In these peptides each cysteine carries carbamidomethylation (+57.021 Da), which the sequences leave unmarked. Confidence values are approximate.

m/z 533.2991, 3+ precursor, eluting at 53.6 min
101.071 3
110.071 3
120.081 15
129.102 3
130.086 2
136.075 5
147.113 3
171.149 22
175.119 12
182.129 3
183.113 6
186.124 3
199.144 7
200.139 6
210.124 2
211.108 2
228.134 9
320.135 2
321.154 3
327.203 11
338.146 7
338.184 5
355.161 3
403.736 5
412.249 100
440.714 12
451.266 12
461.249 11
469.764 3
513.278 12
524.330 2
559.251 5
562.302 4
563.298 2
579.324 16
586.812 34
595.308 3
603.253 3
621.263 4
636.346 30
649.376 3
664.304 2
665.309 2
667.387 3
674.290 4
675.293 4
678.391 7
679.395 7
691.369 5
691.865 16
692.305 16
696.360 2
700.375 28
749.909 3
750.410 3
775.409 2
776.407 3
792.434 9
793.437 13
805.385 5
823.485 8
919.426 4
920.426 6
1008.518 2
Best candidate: VVQVFSDPNAPLRR (prob. 99%)
Mods: none; Chemical formula: C71H116N22O20; Monoisotopic mass: 1596.8736 Da; Mass error: +1.2 ppm; Intensity explained: 63%; Source protein: NAD(P)-binding domain-containing protein (KIW84_075688, A0A9D4ZZT6); Protein positions: 330-343; Residues whose order the peaks leave open: P8-R13
Identified fragments:
| m/z | ion |
|---|---|
| 101.071 | imm(Q) |
| 120.081 | imm(F) |
| 171.149 | a2+ |
| 175.119 | y1+ |
| 199.144 | b2+ |
| 200.139 | int(VQ-CO) |
| 228.134 | int(VQ) |
| 327.203 | b3+ |
| 403.736 | y7-NH3++ |
| 412.249 | y7++ |
| 461.249 | y8-NH3++ |
| 469.764 | y8++ |
| 513.278 | y9++ |
| 524.330 | y4-NH3+ |
| 586.812 | y10++ |
| 636.346 | y11++ |
| 649.376 | int(PNAPLR) |
| 691.369 | y12-H2O++ |
| 691.865 | y12-NH3++ |
| 700.375 | y12++ |
| 749.909 | y13++ |
| 750.410 | y13++ M+1 |
| 823.485 | y7+ |
| 1008.518 | y9-NH3+ |
Likely also present: EAHPADAINVQIYR (3+), giving b3+ 338.146, y2+ 338.184, y3+ 451.266, y4+ 579.324, b6+ 621.263, y5+ 678.391, b7+ 692.305, y6+ 792.434, b8+ 805.385, b9+ 919.426

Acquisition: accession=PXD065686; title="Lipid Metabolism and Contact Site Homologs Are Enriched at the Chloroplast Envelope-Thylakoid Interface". Derived from Lathyrus oleraceus. Conditions of this sample: material: chloroplast membrane fraction; extract: sucrose gradient membrane fraction, in-gel tryptic digest. Enzyme used for proteolysis: trypsin. These spectra were measured on Orbitrap Eclipse.